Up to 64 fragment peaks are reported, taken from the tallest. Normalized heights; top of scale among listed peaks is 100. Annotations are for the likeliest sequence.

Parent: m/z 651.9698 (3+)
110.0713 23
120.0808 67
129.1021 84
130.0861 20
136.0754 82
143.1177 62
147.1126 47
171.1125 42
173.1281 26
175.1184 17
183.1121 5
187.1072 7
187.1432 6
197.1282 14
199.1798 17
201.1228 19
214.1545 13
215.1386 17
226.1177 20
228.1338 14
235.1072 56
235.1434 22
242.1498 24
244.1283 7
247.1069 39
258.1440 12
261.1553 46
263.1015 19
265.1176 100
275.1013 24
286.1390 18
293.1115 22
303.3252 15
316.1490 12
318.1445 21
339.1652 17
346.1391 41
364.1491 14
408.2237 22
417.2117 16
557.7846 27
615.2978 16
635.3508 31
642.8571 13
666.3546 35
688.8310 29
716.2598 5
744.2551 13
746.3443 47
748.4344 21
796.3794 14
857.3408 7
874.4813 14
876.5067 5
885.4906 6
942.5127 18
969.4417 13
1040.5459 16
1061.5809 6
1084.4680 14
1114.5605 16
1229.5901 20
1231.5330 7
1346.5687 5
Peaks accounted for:
* 147.1126 = y1 +K
* 261.1553 = y2 +N
* 408.2237 = y3 +F
* 635.3508 = y5 +NL
* 748.4344 = y6 +I
* 885.4906 = y7 +H
* 942.5127 = y8 +G
* 1114.5605 = y10 +GD
* 557.7846 = y10++
* 1229.5901 = y11 +D
* 615.2978 = y11++
* 688.8310 = y12++ +F
* 746.3443 = y13++ +D
* 293.1115 = b2 +EY
* 364.1491 = b3 +A
* 129.1021 = y1-H2O
* 130.0861 = y1-NH3
* 244.1283 = y2-NH3
* 275.1013 = b2-H2O
* 346.1391 = b3-H2O
* 265.1176 = a2
* 143.1177 = internal AV-CO
* 171.1125 = internal AV
* 228.1338 = internal IN
* 235.1072 = internal YA
* 263.1015 = internal DF
* 286.1390 = internal AVD
* 110.0713 = Imm-H
* 120.0808 = Imm-F
* 136.0754 = Imm-Y
Possible identities:
1. EYAVDFDGDGHINLFNK: high
Modifications: none
Theoretical neutral mass: 1952.8905 Da
Precursor mass error: -1.5 ppm
Share of listed intensity explained: 67%
Cleavages seen: 13 of 16
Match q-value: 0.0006
Residues whose order the peaks leave open: E1-Y2, G8-D9, N13-L14

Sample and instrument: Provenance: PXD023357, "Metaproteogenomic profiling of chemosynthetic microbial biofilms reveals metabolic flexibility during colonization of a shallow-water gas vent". Sample conditions: organism: microbial mat metagenome (Epsilon- and Gammaproteobacteria); material: filamentous microbial biofilm; setting: shallow-water marine gas vent, about 3 m depth; extract: total protein, Laemmli buffer and urea, in-gel trypsin digest; method: label-free nanoLC-MS/MS, C18, Q Exactive HF, data-dependent acquisition. Proteins were proteolysed with trypsin.